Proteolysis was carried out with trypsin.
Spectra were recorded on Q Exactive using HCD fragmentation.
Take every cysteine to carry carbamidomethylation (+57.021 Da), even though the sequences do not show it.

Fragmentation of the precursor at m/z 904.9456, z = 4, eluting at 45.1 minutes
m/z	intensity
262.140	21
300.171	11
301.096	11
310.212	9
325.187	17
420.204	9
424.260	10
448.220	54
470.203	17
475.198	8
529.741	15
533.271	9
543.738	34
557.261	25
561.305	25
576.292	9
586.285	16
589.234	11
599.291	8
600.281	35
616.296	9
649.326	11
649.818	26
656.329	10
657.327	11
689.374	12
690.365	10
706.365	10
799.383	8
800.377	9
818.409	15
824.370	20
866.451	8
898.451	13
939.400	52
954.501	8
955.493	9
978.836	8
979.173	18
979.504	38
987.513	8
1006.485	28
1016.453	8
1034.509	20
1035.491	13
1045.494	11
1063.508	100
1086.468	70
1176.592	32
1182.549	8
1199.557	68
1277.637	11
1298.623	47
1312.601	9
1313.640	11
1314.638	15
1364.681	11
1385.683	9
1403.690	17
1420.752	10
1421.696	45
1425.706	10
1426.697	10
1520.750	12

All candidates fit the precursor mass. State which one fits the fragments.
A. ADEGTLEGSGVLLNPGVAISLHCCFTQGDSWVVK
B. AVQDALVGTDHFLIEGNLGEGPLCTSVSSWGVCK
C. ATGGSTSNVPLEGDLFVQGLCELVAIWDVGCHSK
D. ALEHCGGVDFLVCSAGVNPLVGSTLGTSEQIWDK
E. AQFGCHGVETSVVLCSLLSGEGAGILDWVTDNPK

D, i.e. ALEHCGGVDFLVCSAGVNPLVGSTLGTSEQIWDK. The number of matched b and y ions is 2 for A, 1 for B, 2 for C, 20 for D and 2 for E.

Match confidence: 99%
Marked peaks: y2 (262.140), int. IW (300.171), int. PLV (310.212), int. NPL (325.187), y3 (448.220), b9++ (470.203), b10++ (543.738), y4 (561.305), b11++ (600.281), b12++ (649.818), y6 (818.409), b8 (824.370), b9 (939.400), y8 (1006.485), y9-H2O (1045.494), y9 (1063.508), b10 (1086.468), y10 (1176.592), b11 (1199.557), y11 (1277.637), b12 (1298.623), y12 (1364.681), y13-H2O (1403.690), y13 (1421.696), y14 (1520.750)